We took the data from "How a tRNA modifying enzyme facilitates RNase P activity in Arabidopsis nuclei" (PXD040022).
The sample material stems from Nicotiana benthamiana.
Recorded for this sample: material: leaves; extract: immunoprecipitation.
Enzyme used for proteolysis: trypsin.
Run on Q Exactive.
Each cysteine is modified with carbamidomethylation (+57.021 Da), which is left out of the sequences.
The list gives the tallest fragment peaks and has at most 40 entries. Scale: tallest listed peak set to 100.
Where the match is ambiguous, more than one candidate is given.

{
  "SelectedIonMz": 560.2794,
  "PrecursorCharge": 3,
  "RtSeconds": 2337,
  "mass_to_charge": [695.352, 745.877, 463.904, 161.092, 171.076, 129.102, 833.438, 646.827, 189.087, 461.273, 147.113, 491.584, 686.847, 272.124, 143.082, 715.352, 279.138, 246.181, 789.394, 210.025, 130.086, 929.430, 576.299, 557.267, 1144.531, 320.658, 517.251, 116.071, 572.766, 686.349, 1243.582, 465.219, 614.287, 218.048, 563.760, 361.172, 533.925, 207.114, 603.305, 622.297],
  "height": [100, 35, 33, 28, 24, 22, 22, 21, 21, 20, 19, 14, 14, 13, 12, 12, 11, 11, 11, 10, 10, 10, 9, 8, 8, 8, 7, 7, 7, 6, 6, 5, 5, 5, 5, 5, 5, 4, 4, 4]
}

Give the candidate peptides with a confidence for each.
TSTPSTRN[Deamidated]GTVDSQVK [95%]

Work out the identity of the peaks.
147.113: y1; 246.181: y2; 461.273: y4; 576.299: y5; 833.438: y8; 603.305: y11(2+); 646.827: y12(2+); 695.352: y13(2+); 463.904: y13(3+); 745.877: y14(2+); 789.394: y15(2+); 189.087: b2; 129.102: y1-H2O; 130.086: y1-NH3; 686.349: y13-H2O(2+); 171.076: b2-H2O; 272.124: b3-H2O; 161.092: a2; 557.267: internal PSTRN[Deamidated]; 614.287: internal PSTRN[Deamidated]G